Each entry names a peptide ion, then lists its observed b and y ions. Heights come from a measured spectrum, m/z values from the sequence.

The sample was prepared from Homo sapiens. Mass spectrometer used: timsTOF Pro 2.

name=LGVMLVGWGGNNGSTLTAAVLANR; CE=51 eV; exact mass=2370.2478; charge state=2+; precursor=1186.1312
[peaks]
289.1619 (I=283) [y2]
473.2831 (I=764) [y4]
514.3058 (I=858) [b5]
572.3515 (I=599) [y5]
613.3742 (I=630) [b6]
643.3886 (I=1000) [y6]
670.3956 (I=409) [b7]
714.4257 (I=465) [y7]
815.4734 (I=260) [y8]
856.4750 (I=527) [b8]
913.4964 (I=457) [b9]
970.5179 (I=323) [b10]
1029.6051 (I=291) [y10]
1084.5608 (I=669) [b11]
1198.6038 (I=150) [b12]
1287.7015 (I=346) [y13]
1443.7050 (I=496) [b15]
1515.7874 (I=488) [y16]

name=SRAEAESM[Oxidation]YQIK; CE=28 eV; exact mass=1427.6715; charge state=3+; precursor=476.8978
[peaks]
258.1323 (I=483) [b5^2]
260.1969 (I=148) [y2]
388.2554 (I=241) [y3]
444.2201 (I=310) [b4]
515.2573 (I=1000) [b5]
551.3188 (I=365) [y4]
644.2998 (I=645) [b6]
698.3542 (I=404) [y5]
731.3318 (I=259) [b7]
785.3862 (I=490) [y6]
878.3672 (I=190) [b8]
914.4288 (I=279) [y7]
1041.4305 (I=231) [b9]

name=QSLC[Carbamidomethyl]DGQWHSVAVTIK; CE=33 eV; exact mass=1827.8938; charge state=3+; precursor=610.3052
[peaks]
329.1819 (I=231) [b3]
361.2445 (I=253) [y3]
427.7584 (I=431) [y8^2]
460.3130 (I=288) [y4]
489.2126 (I=31) [b4]
520.7980 (I=372) [y9^2]
531.3501 (I=297) [y5]
604.2396 (I=119) [b5]
613.3380 (I=222) [y11^2]
630.4185 (I=250) [y6]
661.2610 (I=72) [b6]
670.8515 (I=659) [y12^2]
717.4505 (I=575) [y7]
750.8668 (I=1000) [y13^2]
807.4089 (I=416) [y14^2]
841.9014 (I=506) [b15^2]
850.9249 (I=334) [y15^2]
854.5094 (I=162) [y8]
1040.5887 (I=62) [y9]
1112.4578 (I=169) [b9]

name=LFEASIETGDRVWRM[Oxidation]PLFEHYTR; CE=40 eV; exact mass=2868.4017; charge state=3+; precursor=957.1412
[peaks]
659.8355 (I=477) [b12^2]
683.3403 (I=861) [y10^2]
776.3799 (I=695) [y11^2]
830.9257 (I=563) [b14^2]
961.4781 (I=523) [y14^2]
965.4839 (I=675) [y7]
989.9889 (I=397) [y15^2]
1063.4943 (I=1000) [b10]
1209.5721 (I=146) [y9]
1219.5953 (I=523) [b11]
1240.6106 (I=503) [y20^2]
1297.6284 (I=662) [b21^2]

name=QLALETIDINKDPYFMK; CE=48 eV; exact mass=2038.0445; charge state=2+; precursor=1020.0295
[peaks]
313.1870 (I=524) [b3]
425.2217 (I=185) [y3]
426.2711 (I=181) [b4]
555.3137 (I=295) [b5]
656.3614 (I=207) [b6]
685.3378 (I=1000) [y5]
769.4454 (I=366) [b7]
800.3647 (I=273) [y6]
928.4597 (I=344) [y7]
997.5565 (I=203) [b9]
1042.5027 (I=167) [y8]
1155.5867 (I=242) [y9]
1354.7213 (I=203) [b12]
1484.7454 (I=88) [y12]
1614.8374 (I=335) [b14]

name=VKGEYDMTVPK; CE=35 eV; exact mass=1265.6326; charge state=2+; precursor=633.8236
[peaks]
244.1656 (I=492) [y2]
343.2340 (I=1000) [y3]
414.2347 (I=885) [b4]
575.3221 (I=688) [y5]
692.3250 (I=74) [b6]
823.3655 (I=524) [b7]
924.4131 (I=148) [b8]
982.4550 (I=82) [y8]
1023.4816 (I=533) [b9]
1039.4764 (I=942) [y9]
1167.5714 (I=246) [y10]

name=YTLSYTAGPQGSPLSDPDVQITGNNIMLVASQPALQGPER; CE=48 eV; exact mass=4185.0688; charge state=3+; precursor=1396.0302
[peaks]
458.2358 (I=653) [y4]
699.3784 (I=842) [y6]
867.4683 (I=621) [y8]
995.5269 (I=1000) [y9]
1082.5590 (I=568) [y10]
1119.0890 (I=95) [y21^2]
1153.5961 (I=705) [y11]
1252.6644 (I=621) [y12]
1274.6631 (I=748) [y24^2]
1323.6216 (I=705) [b13]

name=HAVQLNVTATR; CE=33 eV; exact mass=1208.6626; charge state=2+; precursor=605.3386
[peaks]
209.1033 (I=690) [b2]
308.1717 (I=917) [b3]
347.2037 (I=552) [y3]
436.2303 (I=276) [b4]
448.2514 (I=403) [y4]
547.3198 (I=265) [y5]
549.3143 (I=757) [b5]
661.3628 (I=453) [y6]
663.3573 (I=685) [b6]
762.4257 (I=470) [b7]
774.4468 (I=696) [y7]
902.5054 (I=729) [y8]
934.5105 (I=409) [b9]
1001.5738 (I=1000) [y9]
1035.5582 (I=105) [b10]
1072.6110 (I=1000) [y10]

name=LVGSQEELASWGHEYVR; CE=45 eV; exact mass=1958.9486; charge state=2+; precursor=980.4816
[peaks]
437.2507 (I=674) [y3]
485.2718 (I=333) [b5]
566.2933 (I=667) [y4]
614.3144 (I=417) [b6]
703.3522 (I=514) [y5]
743.3570 (I=1000) [b7]
760.3737 (I=472) [y6]
856.4411 (I=583) [b8]
927.4782 (I=868) [b9]
946.4530 (I=389) [y7]
1014.5102 (I=674) [b10]
1033.4850 (I=486) [y8]
1104.5221 (I=486) [y9]
1217.6062 (I=500) [y10]
1346.6488 (I=569) [y11]
1394.6699 (I=528) [b13]
1475.6914 (I=854) [y12]
1690.7820 (I=340) [y14]

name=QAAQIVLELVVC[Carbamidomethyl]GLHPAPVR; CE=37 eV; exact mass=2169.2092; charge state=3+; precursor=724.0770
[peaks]
271.1401 (I=729) [b3]
371.2401 (I=397) [y3]
399.1987 (I=808) [b4]
512.2827 (I=623) [b5]
539.3300 (I=556) [y5]
553.3004 (I=457) [y10^2]
602.8346 (I=497) [y11^2]
659.3766 (I=854) [y12^2]
676.3889 (I=391) [y6]
723.8979 (I=1000) [y13^2]
780.4399 (I=920) [y14^2]
829.9742 (I=457) [y15^2]
846.4944 (I=523) [y8]
886.5162 (I=623) [y16^2]
950.5455 (I=589) [y17^2]
966.5619 (I=848) [b9]
986.0640 (I=437) [y18^2]
1006.5251 (I=497) [y9]
1105.5935 (I=338) [y10]
1204.6619 (I=252) [y11]
1317.7460 (I=126) [y12]

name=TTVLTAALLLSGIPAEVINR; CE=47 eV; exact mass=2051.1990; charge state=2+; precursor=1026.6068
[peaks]
701.3940 (I=793) [y6]
771.4611 (I=506) [b8]
798.4468 (I=609) [y7]
884.5452 (I=241) [b9]
911.5309 (I=379) [y8]
968.5524 (I=1000) [y9]
1055.5844 (I=563) [y10]
1465.8737 (I=712) [y14]

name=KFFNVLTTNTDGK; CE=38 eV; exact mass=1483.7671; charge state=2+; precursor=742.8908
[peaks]
276.1707 (I=443) [b2]
319.1612 (I=924) [y3]
420.2089 (I=1000) [y4]
423.2391 (I=1000) [b3]
534.2518 (I=764) [y5]
537.2820 (I=840) [b4]
635.2995 (I=821) [y6]
636.3504 (I=745) [b5]
736.3472 (I=896) [y7]
749.4344 (I=651) [b6]
849.4312 (I=613) [y8]
850.4822 (I=528) [b7]
948.4996 (I=736) [y9]
951.5298 (I=434) [b8]
1062.5426 (I=509) [y10]
1065.5728 (I=500) [b9]
1166.6205 (I=226) [b10]
1209.6110 (I=462) [y11]
1281.6473 (I=509) [b11]
1356.6794 (I=528) [y12]